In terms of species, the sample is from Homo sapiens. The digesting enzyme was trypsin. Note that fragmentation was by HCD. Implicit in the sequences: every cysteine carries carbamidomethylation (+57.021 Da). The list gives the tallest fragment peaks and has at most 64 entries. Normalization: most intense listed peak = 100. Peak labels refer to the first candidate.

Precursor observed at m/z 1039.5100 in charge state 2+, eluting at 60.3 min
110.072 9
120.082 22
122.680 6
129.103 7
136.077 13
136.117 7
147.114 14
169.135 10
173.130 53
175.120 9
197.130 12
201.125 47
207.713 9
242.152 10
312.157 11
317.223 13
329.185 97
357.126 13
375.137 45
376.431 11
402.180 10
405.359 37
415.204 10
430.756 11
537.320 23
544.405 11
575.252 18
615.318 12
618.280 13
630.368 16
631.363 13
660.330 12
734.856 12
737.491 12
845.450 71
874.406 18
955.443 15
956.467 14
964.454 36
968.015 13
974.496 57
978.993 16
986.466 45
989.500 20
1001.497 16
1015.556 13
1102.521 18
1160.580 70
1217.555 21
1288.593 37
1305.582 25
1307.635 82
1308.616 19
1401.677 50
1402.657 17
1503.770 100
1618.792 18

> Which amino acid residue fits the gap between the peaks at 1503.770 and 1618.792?
The match is aspartate (D): gap 115.022, residue mass 115.027.

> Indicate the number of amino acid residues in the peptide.
A total of 19 residues.

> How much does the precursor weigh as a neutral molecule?
2077.005 Da, from (m/z − 1.00728) × 2.

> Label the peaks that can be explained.
immonium F (120.082) | y1-18 (129.103) | y1 (147.114) | internal-PV-28 (169.135) | a2 (173.130) | internal-PV (197.130) | b2 (201.125) | internal-LQ (242.152) | b3-17 (312.157) | y3 (317.223) | b3 (329.185) | internal-QMD (375.137) | b5 (575.252) | y7 (630.368) | y9 (845.450) | y10 (974.496) | y11 (1160.580) | y12 (1307.635) | y14 (1503.770) | y15 (1618.792)

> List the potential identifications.
SLQMDPVFWESQGGAQGLK
Conf.: 0.99

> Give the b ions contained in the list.
b2, b3 and b5.

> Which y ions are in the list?
y1, y3, y7, y9, y10, y11, y12, y14 and y15.

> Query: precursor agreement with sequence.
m/z calculated: 1039.5042. Resulting error: +5.6 ppm.